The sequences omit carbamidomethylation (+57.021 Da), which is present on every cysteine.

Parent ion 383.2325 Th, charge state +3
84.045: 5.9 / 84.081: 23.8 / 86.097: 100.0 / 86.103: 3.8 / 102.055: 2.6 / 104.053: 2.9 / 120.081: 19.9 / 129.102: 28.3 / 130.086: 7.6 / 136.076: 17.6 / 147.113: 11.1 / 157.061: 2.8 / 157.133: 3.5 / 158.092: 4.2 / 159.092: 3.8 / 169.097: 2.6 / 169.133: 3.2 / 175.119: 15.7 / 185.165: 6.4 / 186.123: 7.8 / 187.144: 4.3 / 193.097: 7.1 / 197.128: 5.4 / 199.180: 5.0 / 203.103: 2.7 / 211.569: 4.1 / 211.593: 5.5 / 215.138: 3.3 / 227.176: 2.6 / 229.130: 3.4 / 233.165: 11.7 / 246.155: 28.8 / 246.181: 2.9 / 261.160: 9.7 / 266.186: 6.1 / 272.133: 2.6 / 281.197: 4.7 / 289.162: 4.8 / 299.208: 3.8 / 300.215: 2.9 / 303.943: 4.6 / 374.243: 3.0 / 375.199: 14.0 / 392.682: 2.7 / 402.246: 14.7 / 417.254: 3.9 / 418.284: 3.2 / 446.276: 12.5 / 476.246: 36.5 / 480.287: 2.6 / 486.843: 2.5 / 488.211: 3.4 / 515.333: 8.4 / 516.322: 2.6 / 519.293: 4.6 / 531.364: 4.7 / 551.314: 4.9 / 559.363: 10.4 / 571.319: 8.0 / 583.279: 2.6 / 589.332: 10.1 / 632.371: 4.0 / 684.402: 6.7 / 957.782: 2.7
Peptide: GKLFILTEAR - confident, 99%
Chemical formula: C53H90N14O14
Theoretical neutral mass: 1146.6761 Da
Share of listed intensity explained: 66%
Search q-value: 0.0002
Protein's organism: Mus musculus
Precursor neutral mass: 1146.676 Da
Order not fixed by the main ion series: G1-K2
What each peak is: [(84.045, "imm. E-H2O"), (84.081, "imm. K-NH3"), (86.097, "imm. L/I"), (102.055, "imm. E"), (120.081, "imm. F"), (158.092, "y(1)-NH3"), (169.097, "b(2)-NH3"), (175.119, "y(1)"), (186.123, "b(2)"), (187.144, "internal-LT-CO"), (197.128, "internal-LT-H2O"), (199.180, "internal-IL-CO"), (215.138, "internal-LT"), (227.176, "internal-IL"), (229.130, "y(2)-NH3"), (233.165, "internal-LF-CO"), (246.155, "y(2)"), (261.160, "internal-LF"), (281.197, "b(3)-H2O"), (299.208, "b(3)"), (374.243, "internal-LFI"), (375.199, "y(3)"), (418.284, "a(4)"), (446.276, "b(4)"), (476.246, "y(4)"), (531.364, "a(5)"), (559.363, "b(5)"), (571.319, "y(5)-H2O"), (589.332, "y(5)"), (684.402, "y(6)-H2O")]

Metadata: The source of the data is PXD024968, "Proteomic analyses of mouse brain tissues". organism=Mus musculus. The protease used was trypsin. For these measurements the instrument was Q Exactive HF and fragmentation was done by HCD.